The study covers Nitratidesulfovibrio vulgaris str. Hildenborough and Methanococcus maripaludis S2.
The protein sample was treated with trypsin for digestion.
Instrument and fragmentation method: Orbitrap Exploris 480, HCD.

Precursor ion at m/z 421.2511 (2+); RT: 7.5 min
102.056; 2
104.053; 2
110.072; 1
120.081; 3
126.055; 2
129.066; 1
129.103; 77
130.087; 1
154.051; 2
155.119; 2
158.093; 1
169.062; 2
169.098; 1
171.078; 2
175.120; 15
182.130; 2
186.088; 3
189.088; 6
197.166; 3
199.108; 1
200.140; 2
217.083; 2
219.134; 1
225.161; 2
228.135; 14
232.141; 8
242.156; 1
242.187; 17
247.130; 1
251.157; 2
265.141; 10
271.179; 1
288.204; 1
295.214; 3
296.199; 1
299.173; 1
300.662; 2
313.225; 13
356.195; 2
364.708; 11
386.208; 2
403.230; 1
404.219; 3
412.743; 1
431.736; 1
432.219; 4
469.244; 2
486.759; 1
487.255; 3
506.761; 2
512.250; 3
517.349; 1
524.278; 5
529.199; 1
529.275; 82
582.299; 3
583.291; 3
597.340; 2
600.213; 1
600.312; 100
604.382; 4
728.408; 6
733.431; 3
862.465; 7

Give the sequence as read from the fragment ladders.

With m/z 421.2511 and charge 2+, the precursor has a neutral mass of 840.488 Da.

The y series goes from the C-terminus, and its starting value is water plus a proton (19.018):
y1 175.120: +156.102 = R
y2 232.141: +57.021 = G
y4 432.219: +200.078 = a gap that may be A + E, or C + P (this step gives no order)
y5 529.275: +97.056 = P
y6 600.312: +71.037 = A
y7 728.408: +128.096 = K
The last y ion falls 113.09 short of MH+, which corresponds to L/I

The b series goes from the N-terminus, and its starting value is a proton (1.007):
b2 242.187: +241.180 = a gap that may be K + L/I (this step gives no order)
b3 313.225: +71.038 = A

Partial sequence: LKAP[gap 200.078]GR. Each L may be isoleucine.

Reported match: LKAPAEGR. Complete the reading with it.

The gap of 200.078 is AE, calculated 200.080.
Calculated mass 840.482 Da; observed 840.488 Da.

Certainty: 0.99
Peak labels: immonium E (102.056); y1-NH3 (158.093); int. AP (169.098); y1 (175.120); int. KA (200.140); b2-NH3 (225.161); y2 (232.141); b2 (242.187); y5++ (265.141); b3-H2O (295.214); b3-NH3 (296.199); y6++ (300.662); b3 (313.225); y7-NH3++ (356.195); y7++ (364.708); y4 (432.219); y5-NH3 (512.250); y5 (529.275); y6-H2O (582.299); y6-NH3 (583.291); y6 (600.312); y7 (728.408)